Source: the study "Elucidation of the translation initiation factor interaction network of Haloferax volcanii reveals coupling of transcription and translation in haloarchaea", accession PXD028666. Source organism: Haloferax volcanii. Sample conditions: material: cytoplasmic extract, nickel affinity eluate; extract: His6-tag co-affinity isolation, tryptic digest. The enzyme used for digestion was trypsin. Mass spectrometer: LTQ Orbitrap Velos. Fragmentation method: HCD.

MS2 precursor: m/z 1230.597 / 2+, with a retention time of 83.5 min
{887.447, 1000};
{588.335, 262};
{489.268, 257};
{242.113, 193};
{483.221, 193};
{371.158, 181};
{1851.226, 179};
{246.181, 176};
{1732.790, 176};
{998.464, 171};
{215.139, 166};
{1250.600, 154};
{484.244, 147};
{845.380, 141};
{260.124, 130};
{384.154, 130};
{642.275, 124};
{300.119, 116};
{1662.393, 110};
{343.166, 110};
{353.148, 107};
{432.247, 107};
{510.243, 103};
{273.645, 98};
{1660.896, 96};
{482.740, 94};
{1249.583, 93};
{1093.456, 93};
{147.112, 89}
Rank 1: IETGTLNPGDNVSFQPSDVGGEVK (90%)
Observed mass: 2459.179 Da
Fragment assignments: 147.112 -> y1 | 215.139 -> a2 | 242.113 -> internal TGT-H2O | 246.181 -> y2 | 260.124 -> internal TGT | 300.119 -> internal PSD | 384.154 -> internal NPGD | 432.247 -> y4 | 483.221 -> internal PGDNV | 484.244 -> b5-H2O | 489.268 -> y5 | 588.335 -> y6 | 887.447 -> y9 | 998.464 -> b10